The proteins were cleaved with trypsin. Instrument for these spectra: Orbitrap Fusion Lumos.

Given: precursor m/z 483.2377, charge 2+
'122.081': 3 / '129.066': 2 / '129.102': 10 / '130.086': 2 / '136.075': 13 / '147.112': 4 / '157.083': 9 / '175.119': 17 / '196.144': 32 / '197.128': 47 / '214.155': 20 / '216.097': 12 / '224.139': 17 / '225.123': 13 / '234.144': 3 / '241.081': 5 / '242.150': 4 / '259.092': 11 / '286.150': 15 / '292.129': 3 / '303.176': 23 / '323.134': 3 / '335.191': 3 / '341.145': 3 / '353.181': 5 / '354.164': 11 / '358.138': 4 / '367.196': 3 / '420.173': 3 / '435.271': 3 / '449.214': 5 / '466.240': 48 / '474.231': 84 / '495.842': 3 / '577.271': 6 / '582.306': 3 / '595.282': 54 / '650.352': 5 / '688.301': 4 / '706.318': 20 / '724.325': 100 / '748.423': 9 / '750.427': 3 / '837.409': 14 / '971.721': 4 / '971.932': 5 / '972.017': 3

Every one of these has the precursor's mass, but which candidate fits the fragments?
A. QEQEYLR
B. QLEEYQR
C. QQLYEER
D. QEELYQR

The answer is B.

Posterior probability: 0.99
Ions assigned: 175.119: y1; 303.176: y2; 466.240: y3; 595.282: y4; 724.325: y5; 837.409: y6; 242.150: b2; 286.150: y2-NH3; 449.214: y3-NH3; 577.271: y4-H2O; 706.318: y5-H2O; 224.139: b2-H2O; 225.123: b2-NH3; 353.181: b3-H2O; 354.164: b3-NH3; 214.155: a2; 474.231: p-H2O^2; 241.081: int EE-H2O; 259.092: int EE; 292.129: int YQ; 136.075: imm(Y)